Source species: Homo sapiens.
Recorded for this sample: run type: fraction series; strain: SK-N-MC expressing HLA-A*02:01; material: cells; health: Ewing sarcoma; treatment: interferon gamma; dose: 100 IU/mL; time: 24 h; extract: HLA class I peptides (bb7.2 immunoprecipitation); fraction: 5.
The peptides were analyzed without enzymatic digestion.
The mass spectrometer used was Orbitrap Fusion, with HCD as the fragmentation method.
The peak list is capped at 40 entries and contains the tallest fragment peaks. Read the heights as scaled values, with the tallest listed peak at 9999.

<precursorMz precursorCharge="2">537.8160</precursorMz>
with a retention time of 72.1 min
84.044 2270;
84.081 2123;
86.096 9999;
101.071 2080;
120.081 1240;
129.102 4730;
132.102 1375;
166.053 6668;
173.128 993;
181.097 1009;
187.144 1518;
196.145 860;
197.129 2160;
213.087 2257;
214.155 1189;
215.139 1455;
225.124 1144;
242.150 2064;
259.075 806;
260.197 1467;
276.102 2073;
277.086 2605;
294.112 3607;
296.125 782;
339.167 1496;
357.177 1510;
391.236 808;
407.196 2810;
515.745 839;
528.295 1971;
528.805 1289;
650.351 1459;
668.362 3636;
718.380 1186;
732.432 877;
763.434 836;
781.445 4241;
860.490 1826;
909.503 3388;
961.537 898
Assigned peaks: 132.102 (y(1) +I), 260.197 (y(2) +K), 391.236 (y(3) +M), 732.432 (y(6) +DII), 860.490 (y(7) +Q), 961.537 (y(8) +T), 215.139 (b(2) +LT), 197.129 (b(2)-H2O), 187.144 (a(2)), 528.805 (precursor-H2O^2+), 357.177 (internal QDI), 84.044 (immonium Q-NH3), 84.081 (immonium K-NH3), 86.096 (immonium L/I), 101.071 (immonium Q)
Rank 1: LTQDIIMKI (confidence 0.99)
Precursor error: +1.8 ppm
Bonds covered: 6 of 8
Observed mass: 1073.617 Da